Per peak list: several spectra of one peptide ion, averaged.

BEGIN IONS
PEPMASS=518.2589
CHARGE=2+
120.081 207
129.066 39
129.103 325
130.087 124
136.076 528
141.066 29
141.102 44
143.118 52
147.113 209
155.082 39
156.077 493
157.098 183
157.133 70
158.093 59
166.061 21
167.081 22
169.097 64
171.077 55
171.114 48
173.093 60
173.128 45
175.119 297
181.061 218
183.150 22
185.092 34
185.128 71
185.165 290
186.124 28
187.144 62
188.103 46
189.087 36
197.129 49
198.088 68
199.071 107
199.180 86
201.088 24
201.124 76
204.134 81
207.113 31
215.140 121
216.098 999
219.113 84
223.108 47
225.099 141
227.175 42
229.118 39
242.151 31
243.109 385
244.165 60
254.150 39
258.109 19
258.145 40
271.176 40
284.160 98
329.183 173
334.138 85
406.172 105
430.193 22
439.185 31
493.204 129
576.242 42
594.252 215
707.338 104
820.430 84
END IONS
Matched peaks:
  156.077 y1
  243.109 y2
  406.172 y3
  493.204 y4
  594.252 y5
  707.338 y6
  216.098 b2
  329.183 b3
  225.099 y2-H2O
  576.242 y5-H2O
  198.088 b2-H2O
  199.071 b2-NH3
  188.103 a2
  171.077 int(TS-H2O)
  187.144 int(IT-CO)
  189.087 int(TS)
  197.129 int(IT-H2O)
  199.180 int(LI-CO)
  215.140 int(IT)
  227.175 int(LI)
  242.151 int(QL)
  439.185 int(TSYS)
  136.076 imm Y
Candidate: SQLITSYSH 99%
PTMs: none | Elemental formula: C45H70N12O16 | Bond coverage: 7 of 8 | Source protein: Vitamin B12 transporter BtuB (btuB, P06129) | Organism: Escherichia coli | Order taken from the database: S1-Q2

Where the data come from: Origin (species): Escherichia coli. The experiment used HCD for fragmentation.